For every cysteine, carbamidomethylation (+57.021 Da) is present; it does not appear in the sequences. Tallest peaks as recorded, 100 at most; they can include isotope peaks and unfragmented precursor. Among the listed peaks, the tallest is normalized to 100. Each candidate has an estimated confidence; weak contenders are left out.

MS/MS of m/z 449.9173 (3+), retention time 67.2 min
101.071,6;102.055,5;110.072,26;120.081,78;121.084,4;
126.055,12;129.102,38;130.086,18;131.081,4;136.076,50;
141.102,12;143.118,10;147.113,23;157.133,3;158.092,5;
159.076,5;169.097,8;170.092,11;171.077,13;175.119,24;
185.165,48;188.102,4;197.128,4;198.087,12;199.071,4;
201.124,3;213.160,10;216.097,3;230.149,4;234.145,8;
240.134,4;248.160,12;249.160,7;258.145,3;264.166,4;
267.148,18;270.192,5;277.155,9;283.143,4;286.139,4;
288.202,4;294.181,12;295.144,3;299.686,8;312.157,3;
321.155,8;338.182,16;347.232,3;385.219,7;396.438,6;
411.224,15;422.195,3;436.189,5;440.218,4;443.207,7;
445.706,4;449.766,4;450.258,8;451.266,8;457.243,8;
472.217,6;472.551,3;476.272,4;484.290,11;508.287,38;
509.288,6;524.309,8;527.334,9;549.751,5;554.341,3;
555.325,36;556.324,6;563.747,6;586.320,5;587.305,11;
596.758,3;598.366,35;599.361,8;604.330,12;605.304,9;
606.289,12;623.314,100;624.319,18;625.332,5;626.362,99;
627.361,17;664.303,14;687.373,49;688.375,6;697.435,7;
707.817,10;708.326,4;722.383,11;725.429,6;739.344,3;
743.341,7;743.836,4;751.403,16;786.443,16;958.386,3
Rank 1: LRDVAAVN[Deamidated]GLYR - very high, 99%
Mods: deamidation on N8
Formula: C59H98N18O18
Monoisotopic mass: 1346.7306 Da
Error: -0.4 ppm
Share of listed intensity explained: 41%
Bond coverage: 9 of 11
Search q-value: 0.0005
Precursor neutral mass: 1346.730 Da
Fragment assignments:
136.076,Y immonium
158.092,y1-NH3
175.119,y1
270.192,b2
286.139,int. DVA
312.157,y5++
321.155,y2-NH3
338.182,y2
385.219,b3
484.290,b4
508.287,y4
509.288,y4 M+1
555.325,b5
556.324,b5 M+1
598.366,a6
606.289,y5-NH3
623.314,y5
624.319,y5 M+1
626.362,b6
627.361,b6 M+1
697.435,a7
722.383,y6
725.429,b7

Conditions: Sample: Mus musculus. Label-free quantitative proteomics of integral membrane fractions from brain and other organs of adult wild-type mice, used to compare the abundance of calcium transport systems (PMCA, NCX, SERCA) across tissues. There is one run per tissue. Experimental condition: genotype: wild type; material: bladder; extract: integral membrane fraction (carbonate-extracted); time: adult. Proteins were proteolysed with trypsin.